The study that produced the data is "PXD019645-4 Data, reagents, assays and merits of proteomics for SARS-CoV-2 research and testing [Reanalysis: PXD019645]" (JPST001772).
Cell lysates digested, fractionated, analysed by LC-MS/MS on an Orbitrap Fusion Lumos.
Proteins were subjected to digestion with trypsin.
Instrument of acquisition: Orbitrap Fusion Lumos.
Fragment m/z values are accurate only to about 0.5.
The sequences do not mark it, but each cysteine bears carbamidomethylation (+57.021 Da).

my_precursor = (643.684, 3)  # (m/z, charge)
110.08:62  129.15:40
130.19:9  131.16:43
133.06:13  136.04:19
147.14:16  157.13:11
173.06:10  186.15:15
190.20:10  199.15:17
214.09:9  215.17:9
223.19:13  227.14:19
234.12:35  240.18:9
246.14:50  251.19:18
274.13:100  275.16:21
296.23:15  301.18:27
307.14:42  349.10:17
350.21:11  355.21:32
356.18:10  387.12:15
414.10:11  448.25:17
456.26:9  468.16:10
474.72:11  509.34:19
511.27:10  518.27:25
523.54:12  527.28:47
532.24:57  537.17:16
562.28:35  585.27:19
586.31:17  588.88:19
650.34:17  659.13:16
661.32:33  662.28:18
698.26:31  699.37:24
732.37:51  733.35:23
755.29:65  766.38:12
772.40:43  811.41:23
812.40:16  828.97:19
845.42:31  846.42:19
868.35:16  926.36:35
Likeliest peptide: LCIPEKTEILAVNVDSK, 99%
Calculated mass: 1928.0289 Da | Matched intensity: 38% | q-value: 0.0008 | Precursor neutral mass: 1928.030 Da | Order not fixed by the main ion series: L1-C2, P4-E5, K6-I9
Annotated peaks: y1 at 147.14, y2 at 234.12, y3 at 349.10, y4 at 448.25, y5 at 562.28, y6 at 661.32, y7 at 732.37, y8 at 845.42, y12(2+) at 659.13, y14(2+) at 772.40, b2 at 274.13, b3 at 387.12, y1-H2O at 129.15, a2 at 246.14, a4 at 456.26, a5 at 585.27, y6 isotope at 662.28, y7 isotope at 733.35, y8 isotope at 846.42